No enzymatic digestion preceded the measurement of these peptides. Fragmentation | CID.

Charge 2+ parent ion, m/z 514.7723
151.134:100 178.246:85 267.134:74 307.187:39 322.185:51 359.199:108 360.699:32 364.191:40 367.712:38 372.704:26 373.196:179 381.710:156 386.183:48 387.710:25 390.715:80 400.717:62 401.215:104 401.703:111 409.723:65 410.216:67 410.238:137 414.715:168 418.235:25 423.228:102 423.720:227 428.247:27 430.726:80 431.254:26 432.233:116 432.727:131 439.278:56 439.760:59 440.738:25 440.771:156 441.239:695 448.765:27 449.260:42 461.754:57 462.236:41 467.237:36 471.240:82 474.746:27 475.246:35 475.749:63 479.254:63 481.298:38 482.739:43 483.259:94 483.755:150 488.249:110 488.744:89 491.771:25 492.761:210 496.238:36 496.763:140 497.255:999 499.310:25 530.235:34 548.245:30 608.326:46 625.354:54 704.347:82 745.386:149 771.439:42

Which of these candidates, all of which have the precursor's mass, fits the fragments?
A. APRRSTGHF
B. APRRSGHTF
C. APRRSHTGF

Option B. Count of matched b and y ions: 6 for A, 9 for B and 6 for C.

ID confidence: 99%
What each peak is: y2 +TF 267.134; y5 +SGH 548.245; y6 +R 704.347; y7++ +R 430.726; y8++ +P 479.254; b4 481.298; b6 +SG 625.354; b7++ +H 381.710; b8++ +T 432.233; y3-H2O 386.183; y5-H2O 530.235; b3-H2O 307.187; b6-NH3 608.326; b7-NH3 745.386; b7-H2O++ 372.704; b7-NH3++ 373.196; b8-H2O++ 423.228; b8-NH3++ 423.720